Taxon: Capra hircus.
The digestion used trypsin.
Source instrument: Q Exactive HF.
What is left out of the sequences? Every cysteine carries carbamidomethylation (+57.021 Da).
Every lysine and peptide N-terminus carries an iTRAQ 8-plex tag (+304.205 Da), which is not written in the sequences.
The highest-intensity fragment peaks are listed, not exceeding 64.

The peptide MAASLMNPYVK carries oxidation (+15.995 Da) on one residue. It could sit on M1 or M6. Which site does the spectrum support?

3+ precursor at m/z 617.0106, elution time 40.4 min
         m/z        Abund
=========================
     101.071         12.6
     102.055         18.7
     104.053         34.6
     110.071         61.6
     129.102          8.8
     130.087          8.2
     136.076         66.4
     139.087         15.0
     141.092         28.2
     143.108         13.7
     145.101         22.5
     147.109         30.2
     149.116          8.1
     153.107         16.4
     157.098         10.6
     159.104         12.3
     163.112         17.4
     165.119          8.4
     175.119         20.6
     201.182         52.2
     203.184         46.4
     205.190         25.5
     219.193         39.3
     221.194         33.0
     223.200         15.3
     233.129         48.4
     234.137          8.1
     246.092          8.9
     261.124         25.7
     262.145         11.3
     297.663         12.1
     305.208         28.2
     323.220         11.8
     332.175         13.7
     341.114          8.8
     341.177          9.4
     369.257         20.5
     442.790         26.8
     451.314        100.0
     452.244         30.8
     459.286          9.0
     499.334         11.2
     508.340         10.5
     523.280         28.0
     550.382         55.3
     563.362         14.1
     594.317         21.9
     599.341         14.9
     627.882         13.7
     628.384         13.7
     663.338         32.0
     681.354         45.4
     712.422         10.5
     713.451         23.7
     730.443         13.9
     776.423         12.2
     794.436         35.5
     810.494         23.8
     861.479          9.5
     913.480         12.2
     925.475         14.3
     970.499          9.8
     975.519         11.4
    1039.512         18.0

The residue carrying it is M1: M(+15.99)AASLMNPYVK. b1 at 452.244, b4 at 681.354 and b5 at 794.436 can be explained by M1 but not by M6.

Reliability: 0.99
Annotation:
y1 451.314
imm. Y 136.076
y2 550.382
b4 681.354
b5 794.436
imm. M 104.053
b4-H2O 663.338
b1 452.244
whole tag 305.208
b2 523.280
y4 810.494
y3 713.451
b3 594.317
b7 1039.512
b6 925.475
b5-H2O 776.423
b7-CH4SO 975.519
b6-CH4SO 861.479
b2-CH4SO 459.286